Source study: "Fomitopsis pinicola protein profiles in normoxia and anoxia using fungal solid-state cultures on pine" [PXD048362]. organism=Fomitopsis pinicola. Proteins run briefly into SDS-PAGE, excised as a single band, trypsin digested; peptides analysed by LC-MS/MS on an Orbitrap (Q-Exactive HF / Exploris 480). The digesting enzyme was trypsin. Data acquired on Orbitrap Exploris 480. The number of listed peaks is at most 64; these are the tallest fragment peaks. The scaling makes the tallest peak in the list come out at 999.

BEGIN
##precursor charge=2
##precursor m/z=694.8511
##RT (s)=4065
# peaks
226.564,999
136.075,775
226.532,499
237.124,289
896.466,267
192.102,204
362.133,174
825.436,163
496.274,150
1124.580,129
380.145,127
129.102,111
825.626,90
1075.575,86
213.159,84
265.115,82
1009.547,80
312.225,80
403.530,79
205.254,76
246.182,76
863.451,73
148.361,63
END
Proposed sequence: YTDLASELSYVK - 0.99
Formula: C63H97N13O22
Theoretical neutral mass: 1387.6871 Da
Precursor mass error: +0.4 ppm
Bond coverage: 6 of 11
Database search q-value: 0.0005
Specificity: one end was not made by the enzyme
Stretches of unproven order: Y1-T2, S6-L8, S9-Y10, V11-K12
Assignments: 246.182 y2, 496.274 y4, 825.436 y7, 896.466 y8, 1009.547 y9, 1124.580 y10, 265.115 b2, 380.145 b3, 129.102 y1-H2O, 362.133 b3-H2O, 237.124 a2, 136.075 imm Y